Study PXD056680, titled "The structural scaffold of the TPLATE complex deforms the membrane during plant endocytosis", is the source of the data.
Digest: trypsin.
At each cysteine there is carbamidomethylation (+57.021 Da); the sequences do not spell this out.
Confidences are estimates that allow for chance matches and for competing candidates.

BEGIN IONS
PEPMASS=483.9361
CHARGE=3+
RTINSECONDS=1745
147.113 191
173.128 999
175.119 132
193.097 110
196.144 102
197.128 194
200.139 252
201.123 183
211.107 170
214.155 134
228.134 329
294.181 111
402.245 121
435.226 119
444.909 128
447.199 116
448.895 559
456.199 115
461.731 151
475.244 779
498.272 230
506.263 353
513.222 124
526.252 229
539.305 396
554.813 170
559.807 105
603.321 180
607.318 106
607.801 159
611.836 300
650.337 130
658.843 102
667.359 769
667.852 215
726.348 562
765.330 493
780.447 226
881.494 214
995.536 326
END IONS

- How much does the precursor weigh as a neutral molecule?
  1448.786 Da, where the mass equals 3 times (m/z − 1.00728).

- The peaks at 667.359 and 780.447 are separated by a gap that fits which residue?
  Gap of 113.088 observed, consistent with residue mass 113.084 for leucine or isoleucine (L/I).

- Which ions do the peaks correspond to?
  175.119 y1 +R, 402.245 y3 +NL, 539.305 y4 +H, 667.359 y5 +Q, 780.447 y6 +L, 881.494 y7 +T, 995.536 y8 +N, 498.272 y8^2, 554.813 y9^2 +L, 611.836 y10^2 +N, 228.134 b2 +VQ, 650.337 y5-NH3, 603.321 y10-NH3^2, 211.107 b2-NH3, 200.139 a2

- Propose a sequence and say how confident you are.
  VQNLNTLQHNLR
Match probability: 99%

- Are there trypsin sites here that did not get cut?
  Missed cleavages: none.

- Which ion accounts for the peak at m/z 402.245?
  Peak at m/z 402.245, assigned y3: the last 3 residues (NLR), charge 1+.

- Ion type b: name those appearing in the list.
  b2.